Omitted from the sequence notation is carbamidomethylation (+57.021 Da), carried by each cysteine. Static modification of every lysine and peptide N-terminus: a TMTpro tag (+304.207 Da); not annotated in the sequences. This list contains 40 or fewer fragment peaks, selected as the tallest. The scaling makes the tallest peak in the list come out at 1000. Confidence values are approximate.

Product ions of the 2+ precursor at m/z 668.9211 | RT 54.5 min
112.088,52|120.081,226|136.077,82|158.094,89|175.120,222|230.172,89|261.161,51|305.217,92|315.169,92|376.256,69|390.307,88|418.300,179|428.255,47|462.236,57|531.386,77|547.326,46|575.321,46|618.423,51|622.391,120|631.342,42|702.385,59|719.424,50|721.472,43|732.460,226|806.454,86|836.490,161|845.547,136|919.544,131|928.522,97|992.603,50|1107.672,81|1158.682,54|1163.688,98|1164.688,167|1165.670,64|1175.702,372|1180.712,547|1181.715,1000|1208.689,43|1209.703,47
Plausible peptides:
1. IISNLFLGR (very strong, 99%)
Precursor mass error: +5.8 ppm
Share of listed intensity explained: 37%
Taxon: Mus musculus
Precursor neutral mass: 1335.828 Da
Order taken from the database: L7-G8
Fragment assignments: 120.08 = Imm-F; 732.46 = b4; 175.12 = y1; 418.30 = b1; 845.55 = b5; 919.54 = y8; 305.22 = whole tag; 315.17 = internal-ISN; 158.09 = y1-NH3; 390.31 = a1; 806.45 = y7; 531.39 = b2; 462.24 = internal-SNLF; 112.09 = Imm-R-NH3; 618.42 = b3; 992.60 = b6; 719.42 = y6; 428.26 = internal-ISNL
Likely interfering peptide: AVFVDLEPTVIDEVR [z=3] - 622.39 = b3; 631.34 = y5; 836.49 = b5; 928.52 = y8

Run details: Source organism: Mus musculus. Conditions of this sample: material: medial prefrontal cortex. Proteins were cut into peptides with trypsin. Spectrometer: Orbitrap Fusion Lumos.